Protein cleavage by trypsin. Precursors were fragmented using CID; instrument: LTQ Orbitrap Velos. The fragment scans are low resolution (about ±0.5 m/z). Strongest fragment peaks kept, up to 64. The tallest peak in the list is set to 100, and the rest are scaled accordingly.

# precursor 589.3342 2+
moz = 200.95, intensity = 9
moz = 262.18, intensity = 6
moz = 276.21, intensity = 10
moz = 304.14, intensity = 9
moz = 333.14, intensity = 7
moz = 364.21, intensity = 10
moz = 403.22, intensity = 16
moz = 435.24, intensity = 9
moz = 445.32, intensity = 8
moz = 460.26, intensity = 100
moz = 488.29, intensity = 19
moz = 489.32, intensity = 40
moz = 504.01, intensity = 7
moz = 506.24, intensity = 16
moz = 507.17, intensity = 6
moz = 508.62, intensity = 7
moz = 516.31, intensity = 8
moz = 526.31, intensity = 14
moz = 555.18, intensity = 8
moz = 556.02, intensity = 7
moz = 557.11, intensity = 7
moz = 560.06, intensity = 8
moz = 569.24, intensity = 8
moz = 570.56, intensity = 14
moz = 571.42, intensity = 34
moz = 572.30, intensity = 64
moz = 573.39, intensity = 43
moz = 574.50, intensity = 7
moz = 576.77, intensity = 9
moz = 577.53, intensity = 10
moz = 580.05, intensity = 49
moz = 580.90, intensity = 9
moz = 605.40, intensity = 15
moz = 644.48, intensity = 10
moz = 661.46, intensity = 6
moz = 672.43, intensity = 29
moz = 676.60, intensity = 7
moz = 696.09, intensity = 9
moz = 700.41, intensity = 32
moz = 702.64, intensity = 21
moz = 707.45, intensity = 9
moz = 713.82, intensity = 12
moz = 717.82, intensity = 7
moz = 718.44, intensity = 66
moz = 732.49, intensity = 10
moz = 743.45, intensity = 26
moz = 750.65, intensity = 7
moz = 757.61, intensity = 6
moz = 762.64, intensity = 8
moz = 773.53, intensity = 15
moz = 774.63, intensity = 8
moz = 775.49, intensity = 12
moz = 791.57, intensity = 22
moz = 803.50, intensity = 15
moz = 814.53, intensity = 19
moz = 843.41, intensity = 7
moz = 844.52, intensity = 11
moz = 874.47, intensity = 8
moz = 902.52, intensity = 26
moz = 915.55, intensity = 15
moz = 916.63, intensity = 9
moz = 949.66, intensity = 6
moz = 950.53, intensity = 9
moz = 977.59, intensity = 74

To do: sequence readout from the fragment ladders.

Precursor neutral mass is 1176.654 Da (m/z 589.3342, charge state 2+).

Beginning at water plus a proton (19.018), read the y ions from the C-terminus:
y2 304.14: +285.12 = possibly E + R, or V + W
y3 403.22: +99.08 = V
y4 460.26: +57.04 = G
y5 573.39: +113.13 = L/I
y6 672.43: +99.04 = V
y7 743.45: +71.02 = A
y8 814.53: +71.08 = A
y9 977.59: +163.06 = Y
Interval from the last y ion to the full peptide (MH+): 200.07 = possibly A + E, or C + P, or L/I + S, or T + V

b ladder, read from the N-terminal end, beginning with a proton (1.007):
b(n) 364.21: +363.20 = residues left unassigned
b(n) 435.24: +71.03 = A
b(n) 506.24: +71.00 = A
b(n) 605.40: +99.16 = V
b(n) 718.44: +113.04 = L/I
b(n) 775.49: +57.05 = G
b(n) 874.47: +98.98 = V
Whole peptide (MH+, less water) minus the last b ion: 285.18 = possibly E + R, or V + W

These steps get as far as [200.07 Da]YAAVLGV[285.12 Da], leaving the gaps open. I and L are not distinguished.

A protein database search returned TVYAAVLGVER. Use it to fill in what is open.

Gap 200.07 -> TV (200.116)
Gap 285.12 -> ER (285.144)
Its calculated mass is 1176.650 Da, and the precursor gives 1176.654.

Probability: 0.99
Marked peaks: y4 (460.26), y9 (977.59), b7 (718.44), prec-H2O 2+ (580.05), y5 (573.39), y9 2+ (489.32), b7-H2O (700.41), y6 (672.43), y7 (743.45), b5-H2O (488.29), y8 (814.53), y3 (403.22), b5 (506.24), b6 (605.40), b8 (775.49), b3 (364.21), b4 (435.24), y2 (304.14), b9 (874.47), y5 isotope (574.50), b5 isotope (507.17)